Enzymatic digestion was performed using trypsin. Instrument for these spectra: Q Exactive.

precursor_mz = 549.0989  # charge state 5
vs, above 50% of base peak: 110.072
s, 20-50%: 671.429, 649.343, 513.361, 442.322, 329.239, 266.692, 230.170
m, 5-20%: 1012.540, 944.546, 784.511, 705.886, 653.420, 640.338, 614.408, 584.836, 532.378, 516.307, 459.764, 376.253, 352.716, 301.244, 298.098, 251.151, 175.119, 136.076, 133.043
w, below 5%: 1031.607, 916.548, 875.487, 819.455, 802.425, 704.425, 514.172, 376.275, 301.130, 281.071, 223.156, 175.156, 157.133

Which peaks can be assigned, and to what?
- y1, 175.119
- y2, 532.378
- y2^2, 266.692
- y4, 704.425
- y4^2, 352.716
- y5, 819.455
- y6^2, 459.764
- y7, 1031.607
- y7^2, 516.307
- y8^2, 584.836
- b1, 329.239
- b2, 442.322
- b3, 513.361
- b4, 614.408
- b5, 671.429
- b6, 784.511
- b7, 944.546
- b10^2, 649.343
- b11^2, 705.886
- y5-NH3, 802.425
- b5-H2O, 653.420
- b10-H2O^2, 640.338
- a1, 301.244
- a7, 916.548
- int. HL-CO, 223.156
- int. HL, 251.151
- int. C[Carbamidomethyl]H, 298.098
- int. YH, 301.130
- int. C[Carbamidomethyl]HTD, 514.172
- Imm-H, 110.072
- Imm-C(cam), 133.043
- Imm-Y, 136.076
- whole tag, 230.170

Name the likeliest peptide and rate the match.
[TMT6plex]-VIATGLC[Carbamidomethyl]HTDLYHLVDGDK[TMT6plex]R [very strong]

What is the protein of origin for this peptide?
Alcohol dehydrogenase 8a (adh8a, Q6P0S5), residues 41 to 60.

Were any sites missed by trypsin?
The count is 1, after K19.